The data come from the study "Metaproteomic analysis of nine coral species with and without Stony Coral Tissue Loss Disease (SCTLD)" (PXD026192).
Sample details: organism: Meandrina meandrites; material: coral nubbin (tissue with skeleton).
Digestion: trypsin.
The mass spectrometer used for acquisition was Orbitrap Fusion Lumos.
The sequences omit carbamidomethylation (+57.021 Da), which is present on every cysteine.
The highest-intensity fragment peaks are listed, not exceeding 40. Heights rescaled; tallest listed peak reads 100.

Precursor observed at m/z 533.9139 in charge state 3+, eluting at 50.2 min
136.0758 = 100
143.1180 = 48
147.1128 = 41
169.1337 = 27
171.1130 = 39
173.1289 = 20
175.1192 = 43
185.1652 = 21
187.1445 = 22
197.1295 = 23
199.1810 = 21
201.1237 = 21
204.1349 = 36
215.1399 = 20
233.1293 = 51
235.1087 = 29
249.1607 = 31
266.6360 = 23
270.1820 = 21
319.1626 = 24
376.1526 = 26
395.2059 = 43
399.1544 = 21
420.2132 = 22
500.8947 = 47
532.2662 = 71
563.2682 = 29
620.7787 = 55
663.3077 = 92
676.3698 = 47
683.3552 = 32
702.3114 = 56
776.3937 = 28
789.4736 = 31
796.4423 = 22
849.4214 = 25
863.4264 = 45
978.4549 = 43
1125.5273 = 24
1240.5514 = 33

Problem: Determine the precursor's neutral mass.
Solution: First m/z − 1.00728, then × 3: 1598.720 Da.

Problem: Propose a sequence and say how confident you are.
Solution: VPYDFDSIMHYGR - firm, 99%

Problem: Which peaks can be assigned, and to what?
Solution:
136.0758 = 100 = Imm-Y
143.1180 = 48 = ?
147.1128 = 41 = ?
169.1337 = 27 = a2
171.1130 = 39 = ?
173.1289 = 20 = int(SI-CO)
175.1192 = 43 = y1
185.1652 = 21 = ?
187.1445 = 22 = ?
197.1295 = 23 = b2
199.1810 = 21 = ?
201.1237 = 21 = int(SI)
204.1349 = 36 = ?
215.1399 = 20 = ?
233.1293 = 51 = ?
235.1087 = 29 = ?
249.1607 = 31 = ?
266.6360 = 23 = y4²⁺
270.1820 = 21 = ?
319.1626 = 24 = ?
376.1526 = 26 = int(PYD)
395.2059 = 43 = y3
399.1544 = 21 = ?
420.2132 = 22 = ?
500.8947 = 47 = y12³⁺
532.2662 = 71 = y4
563.2682 = 29 = y9²⁺
620.7787 = 55 = y10²⁺
663.3077 = 92 = y5
676.3698 = 47 = ?
683.3552 = 32 = ?
702.3114 = 56 = y11²⁺
776.3937 = 28 = y6
789.4736 = 31 = ?
796.4423 = 22 = ?
849.4214 = 25 = ?
863.4264 = 45 = y7
978.4549 = 43 = y8
1125.5273 = 24 = y9
1240.5514 = 33 = y10